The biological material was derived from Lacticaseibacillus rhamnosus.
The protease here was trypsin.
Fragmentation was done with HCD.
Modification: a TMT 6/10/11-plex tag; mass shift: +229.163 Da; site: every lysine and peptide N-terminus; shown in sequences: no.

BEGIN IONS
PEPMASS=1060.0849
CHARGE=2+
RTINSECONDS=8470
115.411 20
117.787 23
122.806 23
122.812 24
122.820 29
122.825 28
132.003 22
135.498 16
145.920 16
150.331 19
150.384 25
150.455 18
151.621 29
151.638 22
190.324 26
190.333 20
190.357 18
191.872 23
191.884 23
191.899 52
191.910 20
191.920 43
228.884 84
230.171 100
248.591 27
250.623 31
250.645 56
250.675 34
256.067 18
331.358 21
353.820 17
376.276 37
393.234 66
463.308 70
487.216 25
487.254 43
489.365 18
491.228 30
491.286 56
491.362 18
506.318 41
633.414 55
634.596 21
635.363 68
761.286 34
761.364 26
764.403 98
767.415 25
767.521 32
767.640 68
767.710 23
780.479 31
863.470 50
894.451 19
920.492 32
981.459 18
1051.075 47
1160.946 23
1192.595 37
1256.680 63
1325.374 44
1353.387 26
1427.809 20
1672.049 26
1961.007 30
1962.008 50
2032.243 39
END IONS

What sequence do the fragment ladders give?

Neutral mass 2118.155 Da (precursor m/z 1060.0849, 2+).

Beginning at water plus a proton (19.018), read the y ions from the C-terminus:
y1 376.276: +357.258 = K(+229.16)
y2 463.308: +87.032 = S
y4 633.414: +170.106 = a gap that could be A + V, or G + L/I
y5 780.479: +147.065 = F
y? 1256.680: +476.201 = an unread stretch
Delta (MH+ - last y): 862.48 = an unread stretch

b ladder as read from the N-terminus, with a proton (1.007) as the base:
b1 393.234: +392.227 = Y with the terminal +229.16
b2 506.318: +113.084 = L/I
b3 635.363: +129.045 = E
b4 764.403: +129.040 = E
b5 863.470: +99.067 = V
b6 920.492: +57.022 = G
b? 1192.595: +272.103 = an unread stretch

Between the cleavages of b 1192.595 and y 780.479, by the precursor mass: 147.10 = F

That gives YLEEVG<gap 272.103>FF<gap 170.106>SK; these steps do not settle the rest. Read L as L or I.

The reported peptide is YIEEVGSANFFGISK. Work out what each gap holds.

The gap of 272.103 is SAN, calculated 272.112.
The gap of 170.106 is GI, calculated 170.106.
Whole peptide: calculated 2118.140 Da, measured 2118.155.

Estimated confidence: firm
Interpreted peaks: tag ion (230.17), y1 (376.28), b1 (393.23), y2 (463.31), b2 (506.32), y4 (633.41), b3 (635.36), b4 (764.40), y5 (780.48), b5 (863.47), b6 (920.49), precursor-H2O++ (1051.08), b9 (1192.60), y10 (1256.68)